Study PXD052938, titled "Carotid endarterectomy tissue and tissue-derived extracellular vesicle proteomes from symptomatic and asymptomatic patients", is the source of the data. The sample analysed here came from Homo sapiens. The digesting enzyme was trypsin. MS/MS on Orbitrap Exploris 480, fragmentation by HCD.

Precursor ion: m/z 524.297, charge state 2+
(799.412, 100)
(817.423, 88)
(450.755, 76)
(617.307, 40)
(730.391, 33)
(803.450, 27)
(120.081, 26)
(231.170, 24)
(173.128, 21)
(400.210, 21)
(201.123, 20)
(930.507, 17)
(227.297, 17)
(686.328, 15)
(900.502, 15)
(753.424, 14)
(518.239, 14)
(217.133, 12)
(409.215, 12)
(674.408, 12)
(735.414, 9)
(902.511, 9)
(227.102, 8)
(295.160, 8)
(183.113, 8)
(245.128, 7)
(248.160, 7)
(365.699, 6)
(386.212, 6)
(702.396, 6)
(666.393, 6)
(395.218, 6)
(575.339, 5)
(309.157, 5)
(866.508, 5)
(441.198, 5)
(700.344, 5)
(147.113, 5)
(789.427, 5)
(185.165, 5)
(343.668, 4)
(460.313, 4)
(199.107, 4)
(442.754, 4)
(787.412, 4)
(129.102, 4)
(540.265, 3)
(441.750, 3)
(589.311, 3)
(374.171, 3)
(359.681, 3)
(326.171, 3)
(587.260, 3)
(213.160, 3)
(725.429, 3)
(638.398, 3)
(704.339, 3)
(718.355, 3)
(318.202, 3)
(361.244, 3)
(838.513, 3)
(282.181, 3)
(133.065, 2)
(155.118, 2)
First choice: M[+15.9949]RDVVLSIV
Probability: 99%
Share of listed intensity explained: 57%
Bonds covered: 5 of 8
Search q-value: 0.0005
Taxon: Homo sapiens
Specificity: one end was not made by the enzyme
Assigned peaks: 231.170 = y2 | 318.202 = y3 | 518.239 = b4 | 617.307 = b5 | 309.157 = b5^2 | 730.391 = b6 | 365.699 = b6^2 | 817.423 = b7 | 409.215 = b7^2 | 930.507 = b8 | 213.160 = y2-18 | 666.393 = b6-64 | 753.424 = b7-64 | 799.412 = b7-18 | 400.210 = b7-18^2 | 866.508 = b8-64 | 589.311 = a5 | 702.396 = a6 | 789.427 = a7 | 902.511 = a8 | 173.128 = internal LS-28 | 183.113 = internal LS-18 | 201.123 = internal LS